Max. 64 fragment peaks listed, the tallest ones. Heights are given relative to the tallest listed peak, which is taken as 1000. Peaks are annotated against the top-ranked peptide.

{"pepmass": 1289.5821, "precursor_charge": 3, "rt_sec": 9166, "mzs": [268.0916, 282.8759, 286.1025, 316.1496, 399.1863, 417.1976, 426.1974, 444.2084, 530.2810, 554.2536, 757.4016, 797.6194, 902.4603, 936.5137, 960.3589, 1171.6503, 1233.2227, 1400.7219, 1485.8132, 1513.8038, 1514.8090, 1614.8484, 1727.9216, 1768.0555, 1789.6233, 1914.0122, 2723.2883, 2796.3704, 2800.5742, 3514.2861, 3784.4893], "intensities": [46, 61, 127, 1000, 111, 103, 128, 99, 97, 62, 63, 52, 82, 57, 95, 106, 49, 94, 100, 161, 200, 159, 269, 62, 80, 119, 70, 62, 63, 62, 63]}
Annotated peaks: y3 = 316.1496, y4 = 444.2084, b4 = 417.1976, b5 = 530.2810, b8 = 902.4603, b10 = 1171.6503, b12 = 1400.7219, b13 = 1513.8038, b13^2 = 757.4016, b14 = 1614.8484, b15 = 1727.9216, b16 = 1914.0122, y4-H2O = 426.1974, y5-H2O = 554.2536, b3-H2O = 286.1025, b4-H2O = 399.1863, a13 = 1485.8132, b13 isotope = 1514.8090
Rank 1: DSTLIMQLLRDNLTLWTSDSC[Carbamidomethyl]QADGEDSEQQPAE
Reliability: fairly high, 90%
Modifications: carbamidomethylation on C21
Precursor error: -0.4 ppm
Share of listed intensity explained: 79%
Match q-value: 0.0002
Protein match: 14-3-3 domain-containing protein (ywhaz, A0A671TNW1)
Position in protein: 214-247
Organism: Sparus aurata
Neutral mass: 3865.724 Da
Stretches of unproven order: D1-L4, M6-L8, L9-R10, D11-N12, T17-Q30, P32-E34

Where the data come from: In terms of species, the sample is from Sparus aurata. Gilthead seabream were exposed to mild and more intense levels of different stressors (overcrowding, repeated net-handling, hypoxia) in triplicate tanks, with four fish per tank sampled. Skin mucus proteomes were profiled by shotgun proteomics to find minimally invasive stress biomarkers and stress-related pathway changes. The sample: material: skin mucus; treatment: hypoxia. Digestion: trypsin. The instrument used was Q Exactive.